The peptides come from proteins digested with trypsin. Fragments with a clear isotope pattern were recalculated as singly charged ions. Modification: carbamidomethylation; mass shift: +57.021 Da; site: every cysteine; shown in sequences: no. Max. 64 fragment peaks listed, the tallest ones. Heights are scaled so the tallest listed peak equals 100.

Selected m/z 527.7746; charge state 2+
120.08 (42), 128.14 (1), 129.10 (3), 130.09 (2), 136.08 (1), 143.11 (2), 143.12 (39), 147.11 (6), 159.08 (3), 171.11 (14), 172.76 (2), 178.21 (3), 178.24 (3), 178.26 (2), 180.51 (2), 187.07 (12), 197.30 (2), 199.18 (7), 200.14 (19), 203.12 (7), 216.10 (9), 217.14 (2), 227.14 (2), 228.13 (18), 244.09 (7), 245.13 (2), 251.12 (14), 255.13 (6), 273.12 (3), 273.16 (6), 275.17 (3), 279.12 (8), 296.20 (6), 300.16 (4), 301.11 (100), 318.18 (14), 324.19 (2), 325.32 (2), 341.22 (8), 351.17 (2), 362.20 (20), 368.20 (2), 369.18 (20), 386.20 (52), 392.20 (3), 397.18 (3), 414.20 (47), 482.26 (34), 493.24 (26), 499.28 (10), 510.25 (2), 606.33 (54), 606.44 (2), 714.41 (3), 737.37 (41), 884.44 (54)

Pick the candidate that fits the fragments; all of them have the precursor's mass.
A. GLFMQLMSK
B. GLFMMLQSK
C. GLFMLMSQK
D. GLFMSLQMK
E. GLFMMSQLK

The answer is GLFMLMSQK, option C. Tally of matched b and y ions: 6 for A, 7 for B, 9 for C, 6 for D and 6 for E.

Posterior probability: 99%
Assignments:
606.33: y5+
884.44: y7+
120.08: immonium F
737.37: y6+
143.12: a2+
493.24: y4+
362.20: y3+
251.12: internal-FM-CO
171.11: b2+
318.18: b3+
216.10: internal-SQ
279.12: internal-FM
147.11: y1+
392.20: internal-LFM
275.17: y2+
129.10: y1-H2O+
217.14: internal-ML-CO
245.13: internal-ML
130.09: y1-NH3+